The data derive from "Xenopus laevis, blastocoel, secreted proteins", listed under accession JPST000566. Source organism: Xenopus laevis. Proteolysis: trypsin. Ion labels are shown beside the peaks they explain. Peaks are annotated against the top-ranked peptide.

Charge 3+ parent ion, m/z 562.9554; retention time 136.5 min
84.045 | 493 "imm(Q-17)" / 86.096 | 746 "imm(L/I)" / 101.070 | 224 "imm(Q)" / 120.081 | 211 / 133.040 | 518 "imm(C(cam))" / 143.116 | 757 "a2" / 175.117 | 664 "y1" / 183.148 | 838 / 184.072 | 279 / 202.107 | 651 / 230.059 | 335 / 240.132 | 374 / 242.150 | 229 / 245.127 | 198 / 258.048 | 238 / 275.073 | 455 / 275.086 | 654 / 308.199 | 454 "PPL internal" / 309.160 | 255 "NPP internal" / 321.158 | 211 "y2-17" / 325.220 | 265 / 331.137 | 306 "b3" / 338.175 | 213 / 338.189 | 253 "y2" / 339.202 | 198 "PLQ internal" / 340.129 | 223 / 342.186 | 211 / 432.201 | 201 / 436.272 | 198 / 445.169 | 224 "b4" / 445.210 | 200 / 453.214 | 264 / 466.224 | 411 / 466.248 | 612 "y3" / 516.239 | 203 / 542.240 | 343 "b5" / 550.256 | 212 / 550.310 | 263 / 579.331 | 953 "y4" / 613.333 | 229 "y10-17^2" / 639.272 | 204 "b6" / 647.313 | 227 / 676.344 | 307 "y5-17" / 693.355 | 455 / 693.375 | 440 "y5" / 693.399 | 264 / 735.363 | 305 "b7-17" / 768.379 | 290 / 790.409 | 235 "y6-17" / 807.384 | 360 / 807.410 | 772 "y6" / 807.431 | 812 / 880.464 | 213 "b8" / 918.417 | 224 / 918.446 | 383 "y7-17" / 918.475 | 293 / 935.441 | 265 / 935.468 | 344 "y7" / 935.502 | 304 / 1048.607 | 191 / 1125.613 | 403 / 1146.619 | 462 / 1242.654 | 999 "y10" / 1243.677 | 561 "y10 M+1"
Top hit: GIC(+57.02)NPPLQNNLQYR
Estimated confidence: 99%
Mods: carbamidomethylation on C3
Molecular formula: C72H115N23O22S
Monoisotopic mass: 1685.8308 Da
Matched intensity: 51%
Cleavages seen: 11 of 13
Residues whose order the peaks leave open: G1-C3